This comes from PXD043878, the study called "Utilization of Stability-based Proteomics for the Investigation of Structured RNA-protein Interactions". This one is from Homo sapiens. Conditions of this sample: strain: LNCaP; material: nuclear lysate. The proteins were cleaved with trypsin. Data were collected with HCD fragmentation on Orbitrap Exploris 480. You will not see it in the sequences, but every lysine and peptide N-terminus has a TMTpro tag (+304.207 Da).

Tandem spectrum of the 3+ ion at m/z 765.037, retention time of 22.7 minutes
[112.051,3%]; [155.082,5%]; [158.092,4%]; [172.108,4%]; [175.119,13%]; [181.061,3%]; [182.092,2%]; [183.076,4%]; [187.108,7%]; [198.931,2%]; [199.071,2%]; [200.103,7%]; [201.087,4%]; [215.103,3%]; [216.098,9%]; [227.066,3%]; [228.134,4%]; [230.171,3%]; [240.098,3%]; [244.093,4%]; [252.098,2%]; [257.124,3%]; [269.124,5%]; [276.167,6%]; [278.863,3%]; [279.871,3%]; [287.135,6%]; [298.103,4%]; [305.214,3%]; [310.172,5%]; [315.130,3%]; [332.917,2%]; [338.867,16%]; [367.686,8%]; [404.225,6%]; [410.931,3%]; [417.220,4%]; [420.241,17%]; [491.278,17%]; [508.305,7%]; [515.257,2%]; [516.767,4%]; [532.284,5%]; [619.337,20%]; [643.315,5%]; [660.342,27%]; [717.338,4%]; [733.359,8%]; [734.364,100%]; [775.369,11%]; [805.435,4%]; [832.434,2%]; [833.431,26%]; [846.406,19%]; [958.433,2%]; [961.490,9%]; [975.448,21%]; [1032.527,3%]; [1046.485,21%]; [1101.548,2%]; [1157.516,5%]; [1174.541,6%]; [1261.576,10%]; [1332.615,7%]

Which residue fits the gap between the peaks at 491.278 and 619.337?
The residue matching the gap of 128.059 is glutamine (Q), residue mass 128.059.

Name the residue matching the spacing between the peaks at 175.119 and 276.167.
For a gap of 101.048, the match is threonine (T), with residue mass 101.048.

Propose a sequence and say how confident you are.
DAQDVQASQAEADQQQTR
Reliability: 99%

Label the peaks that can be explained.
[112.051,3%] [none]; [155.082,5%] [none]; [158.092,4%] [y1-NH3]; [172.108,4%] [int. AQ-CO]; [175.119,13%] [y1]; [181.061,3%] [none]; [182.092,2%] [none]; [183.076,4%] [int. AE-H2O]; [187.108,7%] [int. DV-CO]; [198.931,2%] [none]; [199.071,2%] [none]; [200.103,7%] [int. AQ]; [201.087,4%] [int. AE]; [215.103,3%] [int. DV]; [216.098,9%] [int. SQ]; [227.066,3%] [none]; [228.134,4%] [int. VQ]; [230.171,3%] [none]; [240.098,3%] [none]; [244.093,4%] [int. QD]; [252.098,2%] [none]; [257.124,3%] [int. QQ]; [269.124,5%] [int. QAS-H2O]; [276.167,6%] [y2]; [278.863,3%] [none]; [279.871,3%] [none]; [287.135,6%] [int. QAS]; [298.103,4%] [none]; [305.214,3%] [whole tag]; [310.172,5%] [none]; [315.130,3%] [int. AQD]; [332.917,2%] [none]; [338.867,16%] [none]; [367.686,8%] [none]; [404.225,6%] [y3]; [410.931,3%] [none]; [417.220,4%] [none]; [420.241,17%] [b1]; [491.278,17%] [b2]; [508.305,7%] [none]; [515.257,2%] [y4-NH3]; [516.767,4%] [none]; [532.284,5%] [y4]; [619.337,20%] [b3]; [643.315,5%] [y5-NH3]; [660.342,27%] [y5]; [717.338,4%] [b4-NH3]; [733.359,8%] [none]; [734.364,100%] [b4]; [775.369,11%] [y6]; [805.435,4%] [a5]; [832.434,2%] [none]; [833.431,26%] [b5]; [846.406,19%] [y7]; [958.433,2%] [none]; [961.490,9%] [b6]; [975.448,21%] [y8]; [1032.527,3%] [b7]; [1046.485,21%] [y9]; [1101.548,2%] [b8-H2O]; [1157.516,5%] [y10-NH3]; [1174.541,6%] [y10]; [1261.576,10%] [y11]; [1332.615,7%] [y12]

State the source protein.
Ribosome-binding protein 1 (RRBP1, Q9P2E9), residues 971 to 988.

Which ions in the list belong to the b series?
b1, b2, b3, b4, b5, b6 and b7.